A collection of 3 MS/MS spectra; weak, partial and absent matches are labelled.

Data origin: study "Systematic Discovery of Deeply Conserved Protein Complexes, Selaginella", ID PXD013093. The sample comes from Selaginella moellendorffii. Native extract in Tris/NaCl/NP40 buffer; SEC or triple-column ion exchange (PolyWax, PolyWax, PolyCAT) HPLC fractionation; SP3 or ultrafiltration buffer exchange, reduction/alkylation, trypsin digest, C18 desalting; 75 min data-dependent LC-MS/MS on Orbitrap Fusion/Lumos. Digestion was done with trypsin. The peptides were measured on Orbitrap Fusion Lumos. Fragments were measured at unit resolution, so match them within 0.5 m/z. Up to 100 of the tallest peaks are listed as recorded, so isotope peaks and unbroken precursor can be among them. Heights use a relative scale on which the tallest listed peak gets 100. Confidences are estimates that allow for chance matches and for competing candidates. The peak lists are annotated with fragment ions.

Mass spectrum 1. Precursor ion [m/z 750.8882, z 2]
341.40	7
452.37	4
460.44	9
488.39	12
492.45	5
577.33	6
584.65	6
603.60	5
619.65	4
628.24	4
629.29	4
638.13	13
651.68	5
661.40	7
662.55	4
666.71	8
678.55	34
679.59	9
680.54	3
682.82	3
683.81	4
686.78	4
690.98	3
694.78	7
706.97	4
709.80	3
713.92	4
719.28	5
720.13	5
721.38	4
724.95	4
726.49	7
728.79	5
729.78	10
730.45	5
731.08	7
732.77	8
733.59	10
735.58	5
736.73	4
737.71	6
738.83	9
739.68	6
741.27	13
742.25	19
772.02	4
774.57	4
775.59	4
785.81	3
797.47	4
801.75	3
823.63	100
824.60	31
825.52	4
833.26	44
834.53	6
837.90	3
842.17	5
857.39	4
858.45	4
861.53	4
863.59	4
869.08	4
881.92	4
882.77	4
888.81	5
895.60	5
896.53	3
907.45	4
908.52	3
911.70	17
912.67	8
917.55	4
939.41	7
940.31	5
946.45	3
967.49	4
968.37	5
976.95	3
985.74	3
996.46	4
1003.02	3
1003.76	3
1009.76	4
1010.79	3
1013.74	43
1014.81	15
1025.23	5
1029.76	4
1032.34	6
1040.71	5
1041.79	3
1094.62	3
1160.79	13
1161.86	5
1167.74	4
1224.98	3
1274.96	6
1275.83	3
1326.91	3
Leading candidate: unidentified

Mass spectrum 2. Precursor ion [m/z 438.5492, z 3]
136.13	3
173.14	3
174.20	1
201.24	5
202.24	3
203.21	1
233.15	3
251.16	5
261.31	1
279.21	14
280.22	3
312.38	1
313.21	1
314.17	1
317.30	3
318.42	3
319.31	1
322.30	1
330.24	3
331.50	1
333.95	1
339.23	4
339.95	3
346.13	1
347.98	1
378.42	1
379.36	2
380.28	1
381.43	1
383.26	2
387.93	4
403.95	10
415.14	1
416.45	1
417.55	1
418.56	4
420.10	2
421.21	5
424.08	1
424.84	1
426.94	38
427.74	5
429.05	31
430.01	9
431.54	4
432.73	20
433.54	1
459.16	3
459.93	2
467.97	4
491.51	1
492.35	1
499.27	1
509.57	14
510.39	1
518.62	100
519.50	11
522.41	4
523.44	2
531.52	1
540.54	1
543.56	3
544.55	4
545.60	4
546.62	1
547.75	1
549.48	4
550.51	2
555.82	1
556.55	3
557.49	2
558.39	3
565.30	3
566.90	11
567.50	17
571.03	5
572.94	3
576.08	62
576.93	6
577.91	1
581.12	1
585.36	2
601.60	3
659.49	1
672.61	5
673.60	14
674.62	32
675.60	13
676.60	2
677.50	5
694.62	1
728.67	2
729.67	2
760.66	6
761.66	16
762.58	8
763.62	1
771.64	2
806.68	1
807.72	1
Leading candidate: no reliable match

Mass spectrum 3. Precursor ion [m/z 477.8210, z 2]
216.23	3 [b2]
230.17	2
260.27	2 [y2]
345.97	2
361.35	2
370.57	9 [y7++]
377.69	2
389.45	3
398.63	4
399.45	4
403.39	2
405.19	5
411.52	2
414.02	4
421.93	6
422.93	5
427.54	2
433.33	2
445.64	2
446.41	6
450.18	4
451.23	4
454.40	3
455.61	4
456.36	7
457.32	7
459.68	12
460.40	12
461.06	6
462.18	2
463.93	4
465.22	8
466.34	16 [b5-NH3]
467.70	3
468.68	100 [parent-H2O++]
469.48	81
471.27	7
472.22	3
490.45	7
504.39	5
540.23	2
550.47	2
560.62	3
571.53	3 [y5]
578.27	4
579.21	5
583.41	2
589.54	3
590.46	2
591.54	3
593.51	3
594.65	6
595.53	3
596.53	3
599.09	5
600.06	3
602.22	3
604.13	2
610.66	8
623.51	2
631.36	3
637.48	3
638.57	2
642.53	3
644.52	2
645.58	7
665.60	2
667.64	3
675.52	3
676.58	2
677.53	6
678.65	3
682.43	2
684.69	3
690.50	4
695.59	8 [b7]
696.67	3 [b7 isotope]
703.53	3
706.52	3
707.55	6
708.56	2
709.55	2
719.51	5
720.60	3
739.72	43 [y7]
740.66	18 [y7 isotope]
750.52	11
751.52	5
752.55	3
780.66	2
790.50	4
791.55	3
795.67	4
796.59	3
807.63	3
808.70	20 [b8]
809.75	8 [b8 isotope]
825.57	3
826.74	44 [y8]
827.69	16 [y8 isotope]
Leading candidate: KSPAVVLLK, 0.75